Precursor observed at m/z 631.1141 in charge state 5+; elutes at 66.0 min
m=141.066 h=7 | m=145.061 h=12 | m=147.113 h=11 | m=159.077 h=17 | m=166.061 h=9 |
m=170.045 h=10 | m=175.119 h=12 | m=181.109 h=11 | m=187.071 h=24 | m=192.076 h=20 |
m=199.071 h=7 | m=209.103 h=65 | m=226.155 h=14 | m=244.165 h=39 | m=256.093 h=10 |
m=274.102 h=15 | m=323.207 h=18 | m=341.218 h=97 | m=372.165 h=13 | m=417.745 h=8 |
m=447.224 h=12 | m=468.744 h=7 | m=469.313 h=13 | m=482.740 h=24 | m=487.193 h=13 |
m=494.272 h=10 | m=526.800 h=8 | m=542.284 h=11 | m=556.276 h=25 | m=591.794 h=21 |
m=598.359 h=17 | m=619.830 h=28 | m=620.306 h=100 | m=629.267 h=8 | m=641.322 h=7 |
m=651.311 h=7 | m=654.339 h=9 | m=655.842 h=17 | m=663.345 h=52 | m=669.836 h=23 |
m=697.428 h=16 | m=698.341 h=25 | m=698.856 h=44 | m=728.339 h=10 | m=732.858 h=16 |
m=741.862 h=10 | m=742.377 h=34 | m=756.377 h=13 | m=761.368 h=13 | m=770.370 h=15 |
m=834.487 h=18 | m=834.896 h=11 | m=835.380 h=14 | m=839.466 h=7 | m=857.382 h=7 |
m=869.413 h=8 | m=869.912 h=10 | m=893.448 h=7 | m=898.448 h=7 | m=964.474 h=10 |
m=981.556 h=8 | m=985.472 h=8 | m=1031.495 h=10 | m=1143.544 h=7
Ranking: {"AHYDLRHAFAGVGSGESASGEAFHVEKPPK": "firm, 99%"}
Mods: none | Elemental formula: C140H207N41O43 | Calculated monoisotopic mass: 3150.5271 Da | Share of listed intensity explained: 85% | Bond coverage: 26 of 29 | Taxon: Equus caballus | Residues the ladder does not order: A1-H2, L5-R6, G20-E21
Explained peaks: 147.113 (y1) | 244.165 (y2) | 341.218 (y3) | 469.313 (y4) | 598.359 (y5) | 697.428 (y6) | 834.487 (y7) | 417.745 (y7++) | 981.556 (y8) | 526.800 (y9++) | 619.830 (y11++) | 663.345 (y12++) | 698.856 (y13++) | 742.377 (y14++) | 985.472 (y20++) | 209.103 (b2) | 372.165 (b3) | 487.193 (b4) | 756.377 (b6) | 893.448 (b7) | 447.224 (b7++) | 964.474 (b8) | 482.740 (b8++) | 556.276 (b9++) | 591.794 (b10++) | 620.306 (b11++) | 669.836 (b12++) | 698.341 (b13++) | 741.862 (b14++) | 770.370 (b15++) | 834.896 (b16++) | 226.155 (y2-H2O) | 323.207 (y3-H2O) | 654.339 (y12-H2O++) | 898.448 (y18-H2O++) | 732.858 (b14-H2O++) | 761.368 (b15-H2O++) | 869.413 (b17-H2O++) | 869.912 (b17-NH3++) | 181.109 (a2) | 141.066 (internal SA-H2O) | 145.061 (internal GS) | 159.077 (internal SA) | 187.071 (internal GE) | 256.093 (internal SGE-H2O) | 274.102 (internal SGE) | 494.272 (internal HVEK)

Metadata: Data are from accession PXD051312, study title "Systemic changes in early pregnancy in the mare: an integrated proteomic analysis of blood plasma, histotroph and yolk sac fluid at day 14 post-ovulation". Taxon: Equus caballus. The enzyme used for digestion was trypsin. Fragmentation technique: HCD.